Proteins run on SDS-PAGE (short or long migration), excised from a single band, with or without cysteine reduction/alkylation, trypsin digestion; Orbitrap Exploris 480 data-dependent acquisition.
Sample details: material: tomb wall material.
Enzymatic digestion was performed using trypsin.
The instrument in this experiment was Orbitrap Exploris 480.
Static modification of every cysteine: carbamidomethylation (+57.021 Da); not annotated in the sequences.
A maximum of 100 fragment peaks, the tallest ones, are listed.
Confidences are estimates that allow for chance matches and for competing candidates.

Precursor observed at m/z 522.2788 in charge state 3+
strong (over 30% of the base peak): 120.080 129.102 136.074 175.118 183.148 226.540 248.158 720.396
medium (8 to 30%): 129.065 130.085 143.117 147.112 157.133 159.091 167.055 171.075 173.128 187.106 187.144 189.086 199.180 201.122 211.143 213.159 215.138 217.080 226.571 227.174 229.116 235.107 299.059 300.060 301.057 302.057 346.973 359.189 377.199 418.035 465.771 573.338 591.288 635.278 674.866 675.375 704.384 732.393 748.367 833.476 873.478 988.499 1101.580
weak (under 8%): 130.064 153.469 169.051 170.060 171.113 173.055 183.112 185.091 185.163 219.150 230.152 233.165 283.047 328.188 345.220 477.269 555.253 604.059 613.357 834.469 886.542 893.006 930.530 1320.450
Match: TDFDRLILDVETK
Probability: 0.99
Mods: none
Explained intensity: 31%
Measured neutral mass: 1563.815 Da
Explained peaks:
120.080: Imm-F
129.102: y1-H2O
248.158: y2
147.112: y1
217.080: b2
704.384: y6
465.771: y8++
674.866: y11++
748.367: b6
189.086: a2
732.393: y12++
130.085: y1-NH3
591.288: y5
377.199: y3
359.189: y3-H2O
635.278: b5
930.530: y8
230.152: y2-H2O